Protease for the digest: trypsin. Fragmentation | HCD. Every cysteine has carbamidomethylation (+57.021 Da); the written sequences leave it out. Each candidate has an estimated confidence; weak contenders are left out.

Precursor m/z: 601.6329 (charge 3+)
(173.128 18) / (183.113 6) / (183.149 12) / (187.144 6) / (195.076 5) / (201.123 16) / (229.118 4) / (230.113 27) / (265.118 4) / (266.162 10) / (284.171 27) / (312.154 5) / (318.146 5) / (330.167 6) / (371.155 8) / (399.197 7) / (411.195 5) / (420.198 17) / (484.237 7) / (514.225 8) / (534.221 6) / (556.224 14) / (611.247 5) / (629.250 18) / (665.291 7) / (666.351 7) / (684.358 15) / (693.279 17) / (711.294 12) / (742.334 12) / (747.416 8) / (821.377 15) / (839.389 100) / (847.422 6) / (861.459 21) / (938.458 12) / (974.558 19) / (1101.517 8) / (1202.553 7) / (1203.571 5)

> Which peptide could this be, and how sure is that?
VTLDTATYVPIDDDHK (prob. 99%)

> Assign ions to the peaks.
173.128,a2+
183.113,b2-H2O+
201.123,b2+
229.118,internal LD
265.118,internal TY
266.162,y2-H2O+
284.171,y2+
312.154,internal TLD-H2O
330.167,internal TLD
399.197,y3+
411.195,y7-H2O++
420.198,y7++
514.225,y4+
556.224,internal PIDDD
611.247,y5-H2O+
629.250,y5+
684.358,b7-H2O+
693.279,internal PIDDDH
742.334,y6+
821.377,y7-H2O+
839.389,y7+
847.422,b8-H2O+
938.458,y8+
1101.517,y9+

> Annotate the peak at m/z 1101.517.
It is y9+ at m/z 1101.517: the last 9 residues (YVPIDDDHK), charge 1+.